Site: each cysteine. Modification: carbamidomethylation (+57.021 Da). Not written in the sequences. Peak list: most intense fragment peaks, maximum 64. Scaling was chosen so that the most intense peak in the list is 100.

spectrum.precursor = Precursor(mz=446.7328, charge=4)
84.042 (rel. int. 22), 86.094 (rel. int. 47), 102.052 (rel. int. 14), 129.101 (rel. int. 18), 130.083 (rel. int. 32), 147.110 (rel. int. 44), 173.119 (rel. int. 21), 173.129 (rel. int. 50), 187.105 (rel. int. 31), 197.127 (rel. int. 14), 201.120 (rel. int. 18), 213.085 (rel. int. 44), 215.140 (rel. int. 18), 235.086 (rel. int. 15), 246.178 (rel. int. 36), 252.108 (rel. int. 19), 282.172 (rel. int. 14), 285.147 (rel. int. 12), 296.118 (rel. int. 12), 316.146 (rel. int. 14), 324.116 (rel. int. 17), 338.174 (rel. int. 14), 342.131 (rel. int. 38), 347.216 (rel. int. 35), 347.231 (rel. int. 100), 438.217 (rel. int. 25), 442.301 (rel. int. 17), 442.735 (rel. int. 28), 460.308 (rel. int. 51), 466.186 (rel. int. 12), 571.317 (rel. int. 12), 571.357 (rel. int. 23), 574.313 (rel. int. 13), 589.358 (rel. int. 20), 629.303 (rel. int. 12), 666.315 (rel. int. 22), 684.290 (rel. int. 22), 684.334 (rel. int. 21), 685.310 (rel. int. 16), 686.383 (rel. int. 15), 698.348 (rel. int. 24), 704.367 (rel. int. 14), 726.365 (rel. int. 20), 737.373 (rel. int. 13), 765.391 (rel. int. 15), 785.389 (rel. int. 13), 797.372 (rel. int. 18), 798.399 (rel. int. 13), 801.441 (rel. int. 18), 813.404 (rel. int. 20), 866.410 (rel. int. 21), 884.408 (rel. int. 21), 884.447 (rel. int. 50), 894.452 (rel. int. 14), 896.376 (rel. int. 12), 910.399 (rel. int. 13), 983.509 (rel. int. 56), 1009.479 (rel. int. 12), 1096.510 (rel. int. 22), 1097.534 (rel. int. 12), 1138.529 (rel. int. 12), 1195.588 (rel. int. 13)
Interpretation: VSLDVNHFAPDELTVK
Probability: 99%
Modified residues: none
Formula: C80H126N20O26
Matched intensity: 36%
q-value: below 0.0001
From protein: Heat shock protein beta-1 (HSPB1, P04792)
Protein's organism: Homo sapiens
Neutral mass: 1782.902 Da
Residues the ladder does not order: V1-S2, L3-H7, F8-A9, P10-D11
Annotation:
86.094  L/I immonium
147.110  y(1)
187.105  b(2)
246.178  y(2)
342.131  int PDE
347.231  y(3)
442.301  y(4)-H2O
460.308  y(4)
589.358  y(5)
686.383  y(6)-H2O
765.391  b(7)
801.441  y(7)
894.452  b(8)-H2O
983.509  b(9)
1195.588  b(11)

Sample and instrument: The sample comes from Homo sapiens. Deep one-shot shotgun proteome profiling of an adult human dermal fibroblast cell line using a two-meter monolithic silica C18 capillary column without prefractionation. Triplicate measurements were merged to build a customised protein database for a project on iPS cells. Cleaved with trypsin. Instrument of acquisition: TripleTOF 5600.